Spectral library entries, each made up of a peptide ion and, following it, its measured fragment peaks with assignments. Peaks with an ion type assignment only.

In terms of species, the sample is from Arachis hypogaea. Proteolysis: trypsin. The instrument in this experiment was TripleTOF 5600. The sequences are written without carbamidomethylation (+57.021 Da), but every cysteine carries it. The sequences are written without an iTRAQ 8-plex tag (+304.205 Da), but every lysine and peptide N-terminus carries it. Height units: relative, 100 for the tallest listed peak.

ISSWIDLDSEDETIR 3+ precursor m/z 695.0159
  159.090 100 "immonium W"
  175.117 22 "y(1)"
  305.211 32 "intact tag"
  390.299 17 "a(1)"
  418.296 89 "b(1)"
  505.331 15 "b(2)"
  518.291 15 "y(4)"
  574.339 19 "b(3)-H2O"
  592.353 16 "b(3)"
  633.313 14 "y(5)"
  778.445 10 "b(4)"
  849.390 21 "y(7)"
  964.439 21 "y(8)"
  1174.531 10 "y(10)-H2O"
Certainty: secure

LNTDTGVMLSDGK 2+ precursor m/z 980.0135
  305.210 46 "intact tag"
  418.292 100 "b(1)"
  451.318 49 "y(1)"
  508.340 97 "y(2)"
  710.387 36 "y(4)"
  748.407 61 "b(4)"
  823.487 28 "y(5)"
  849.460 29 "b(5)"
  971.523 54 "precursor-NH3^2"
  988.520 18 "b(7)-NH3"
  1005.551 61 "b(7)"
  1110.623 44 "y(8)"
  1136.574 59 "b(8)"
  1211.644 35 "y(9)"
  1326.706 19 "y(10)"
  1336.730 18 "b(10)"
  1451.756 20 "b(11)"
Certainty: secure

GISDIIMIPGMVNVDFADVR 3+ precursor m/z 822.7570
  104.051 8 "immonium M"
  175.117 10 "y(1)"
  214.117 3 "int(VN)"
  257.159 2 "y(2)-NH3"
  274.187 65 "y(2)"
  286.123 14 "int(PGM)"
  362.233 11 "b(1)"
  385.192 5 "int(PGMV)"
  389.213 3 "y(3)"
  447.324 4 "a(2)"
  475.319 14 "b(2)"
  499.237 5 "int(PGMVN)"
  562.358 2 "b(3)"
  607.330 26 "y(5)"
  677.382 80 "b(4)"
  722.350 13 "y(6)"
  762.468 2 "a(5)"
  790.464 100 "b(5)"
  875.556 2 "a(6)"
  903.545 10 "b(6)"
  935.468 27 "y(8)"
  1006.589 3 "a(7)"
  1034.588 3 "b(7)"
  1147.680 17 "b(8)"
  1165.562 3 "y(10)"
  1222.578 6 "y(11)"
  1319.647 22 "y(12)"
Certainty: secure

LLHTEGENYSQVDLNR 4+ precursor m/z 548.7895
  110.069 100 "immonium H"
  136.073 64 "immonium Y"
  158.091 20 "y(1)-NH3"
  175.117 45 "y(1)"
  376.246 18 "b(4)-H2O^2"
  390.298 14 "a(1)"
  402.245 40 "y(3)"
  418.290 72 "b(1)"
  517.272 26 "y(4)"
  531.382 41 "b(2)"
  599.828 13 "b(8)^2"
  616.345 22 "y(5)"
  668.439 10 "b(3)"
  831.447 14 "y(7)"
  1084.610 13 "b(7)"
Certainty: secure

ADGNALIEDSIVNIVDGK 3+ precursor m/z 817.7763
  376.257 34 "b(1)"
  451.311 64 "y(1)"
  491.283 24 "b(2)"
  508.345 56 "y(2)"
  623.354 70 "y(3)"
  705.375 22 "a(5)"
  722.427 22 "y(4)"
  733.383 94 "b(5)"
  846.461 100 "b(6)"
  959.530 58 "b(7)"
  1203.608 22 "b(9)"
Certainty: secure